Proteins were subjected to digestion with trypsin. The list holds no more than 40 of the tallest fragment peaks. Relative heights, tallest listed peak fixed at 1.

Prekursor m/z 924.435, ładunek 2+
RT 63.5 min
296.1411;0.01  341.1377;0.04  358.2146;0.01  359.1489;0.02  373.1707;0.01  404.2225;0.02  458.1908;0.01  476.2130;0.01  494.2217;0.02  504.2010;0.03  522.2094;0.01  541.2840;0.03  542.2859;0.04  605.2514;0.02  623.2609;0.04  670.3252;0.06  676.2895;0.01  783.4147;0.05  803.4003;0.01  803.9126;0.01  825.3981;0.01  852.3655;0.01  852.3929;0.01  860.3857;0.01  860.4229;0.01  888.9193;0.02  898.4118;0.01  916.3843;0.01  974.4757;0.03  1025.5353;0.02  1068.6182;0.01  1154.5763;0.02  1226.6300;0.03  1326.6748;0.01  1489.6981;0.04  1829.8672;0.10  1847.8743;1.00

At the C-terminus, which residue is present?
K, lysine.

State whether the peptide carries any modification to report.
None to report.

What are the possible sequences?
AGTEYTAEELIEHWAK (prob. 0.99)

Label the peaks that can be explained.
404.2225 -> y3, 541.2840 -> y4, 670.3252 -> y5, 783.4147 -> y6, 1025.5353 -> y8, 1154.5763 -> y9, 1326.6748 -> y11, 1489.6981 -> y12, 860.4229 -> y14²⁺, 888.9193 -> y15²⁺, 359.1489 -> b4, 522.2094 -> b5, 623.2609 -> b6, 341.1377 -> b4-H2O, 504.2010 -> b5-H2O, 605.2514 -> b6-H2O, 676.2895 -> b7-H2O, 494.2217 -> a5, 1847.8743 -> precursor

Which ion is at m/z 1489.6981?
At m/z 1489.6981 the ion is y12, which denotes the last 12 residues (YTAEELIEHWAK), charge 1+.

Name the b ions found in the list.
b4, b5 and b6.

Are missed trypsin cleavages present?
The peptide contains none.